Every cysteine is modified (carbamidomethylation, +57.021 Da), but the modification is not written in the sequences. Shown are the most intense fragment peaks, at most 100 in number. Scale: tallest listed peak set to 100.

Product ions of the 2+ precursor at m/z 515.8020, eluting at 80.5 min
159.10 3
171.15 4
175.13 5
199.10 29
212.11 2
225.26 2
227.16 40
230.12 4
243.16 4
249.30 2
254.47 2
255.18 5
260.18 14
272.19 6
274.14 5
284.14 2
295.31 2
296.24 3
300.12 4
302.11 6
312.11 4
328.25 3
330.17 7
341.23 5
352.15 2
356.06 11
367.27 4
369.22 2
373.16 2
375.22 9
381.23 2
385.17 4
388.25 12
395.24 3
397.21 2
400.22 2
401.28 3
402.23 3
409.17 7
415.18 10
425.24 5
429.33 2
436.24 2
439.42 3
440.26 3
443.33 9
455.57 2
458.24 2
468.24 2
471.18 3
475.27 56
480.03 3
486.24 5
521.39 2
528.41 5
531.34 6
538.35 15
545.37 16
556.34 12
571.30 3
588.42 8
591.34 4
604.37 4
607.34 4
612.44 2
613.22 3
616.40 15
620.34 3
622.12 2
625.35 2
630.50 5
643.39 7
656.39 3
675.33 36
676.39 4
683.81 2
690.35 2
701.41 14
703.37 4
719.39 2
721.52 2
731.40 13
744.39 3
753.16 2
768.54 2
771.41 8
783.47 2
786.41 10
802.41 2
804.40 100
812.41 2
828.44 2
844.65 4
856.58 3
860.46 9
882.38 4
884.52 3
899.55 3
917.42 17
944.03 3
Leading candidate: ILESISNVR [near certain, 99%]
Theoretical neutral mass: 1029.5819 Da
Mass error: +7.4 ppm
Explained intensity: 54%
Cleavages seen: 8 of 8
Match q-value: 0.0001
Explained peaks: 175.13 is y1+, 274.14 is y2+, 388.25 is y3+, 475.27 is y4+, 588.42 is y5+, 675.33 is y6+, 804.40 is y7+, 917.42 is y8+, 227.16 is b2+, 443.33 is b4+, 556.34 is b5+, 643.39 is b6+, 856.58 is b8+, 458.24 is y4-NH3+, 571.30 is y5-NH3+, 786.41 is y7-H2O+, 899.55 is y8-H2O+, 425.24 is b4-H2O+, 538.35 is b5-H2O+, 625.35 is b6-H2O+, 199.10 is a2+, 328.25 is a3+, 676.39 is y6+ M+1

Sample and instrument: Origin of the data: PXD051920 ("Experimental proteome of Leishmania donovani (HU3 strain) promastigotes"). Material from Leishmania donovani was analysed. Experimental condition: strain: HU3; material: promastigote cells; time: mid-logarithmic growth phase; medium: RPMI with 10% fetal bovine serum and hemin. Protein cleavage by trypsin. Data were collected on LTQ Orbitrap Velos. Fragment tolerance: 0.5 m/z.